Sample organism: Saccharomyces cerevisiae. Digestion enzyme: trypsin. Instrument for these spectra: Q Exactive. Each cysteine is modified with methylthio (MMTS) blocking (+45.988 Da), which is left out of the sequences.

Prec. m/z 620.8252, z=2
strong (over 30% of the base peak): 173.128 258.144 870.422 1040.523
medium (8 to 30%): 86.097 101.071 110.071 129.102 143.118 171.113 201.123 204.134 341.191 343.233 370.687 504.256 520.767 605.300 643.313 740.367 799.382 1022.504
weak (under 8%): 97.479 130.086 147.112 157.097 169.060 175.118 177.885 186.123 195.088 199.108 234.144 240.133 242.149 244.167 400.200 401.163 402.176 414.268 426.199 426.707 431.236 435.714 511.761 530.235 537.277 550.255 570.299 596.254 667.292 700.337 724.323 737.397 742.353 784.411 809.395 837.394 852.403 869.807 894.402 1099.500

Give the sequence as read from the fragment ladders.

The precursor ion (m/z 620.8252, charge 2+) has a neutral mass of 1239.636 Da.

y ions: C-terminus first, starting mass water plus a proton (19.018):
y1 147.112: +128.094 = K
y2 204.134: +57.022 = G
y3 341.191: +137.057 = H
y4 504.256: +163.065 = Y
y5 605.300: +101.044 = T
y6 742.353: +137.053 = H
y7 799.382: +57.029 = G
y8 870.422: +71.040 = A
y10 1040.523: +170.101 = a gap consistent with A + V, or G + L/I
From: last y ion; to: whole peptide (MH+); difference: 200.12 = a gap consistent with L/I + S, or T + V

Take a proton (1.007) as the start and read the b series from the N-terminus:
b2 201.123: +200.116 = a gap consistent with L/I + S, or T + V
b3 258.144: +57.021 = G
b(n) 737.397: +479.253 = a gap (residues unknown)

Joining the ladders at b 258.144 and y 870.422: 113.08 = L/I

These singly charged ions give only part of the sequence: [200.116 Da]GLAGHTYHGK. Leu and Ile weigh the same, so both are written L.

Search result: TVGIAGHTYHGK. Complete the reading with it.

TV accounts for the 200.116 gap (calc. 200.116).
Its calculated mass is 1239.636 Da, and the precursor gives 1239.636.

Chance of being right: 99%
Matched peaks: 147.112: y1, 204.134: y2, 341.191: y3, 504.256: y4, 605.300: y5, 742.353: y6, 799.382: y7, 400.200: y7^2, 870.422: y8, 435.714: y8^2, 1040.523: y10, 520.767: y10^2, 570.299: y11^2, 201.123: b2, 258.144: b3, 737.397: b8, 129.102: y1-H2O, 130.086: y1-NH3, 186.123: y2-H2O, 852.403: y8-H2O, 426.707: y8-H2O^2, 1022.504: y10-H2O, 511.761: y10-H2O^2, 240.133: b3-H2O, 173.128: a2, 143.118: int(GI-CO), 157.097: int(VG), 171.113: int(GI), 195.088: int(GH), 242.149: int(GIA), 402.176: int(HTY), 86.097: L/I immonium, 110.071: H immonium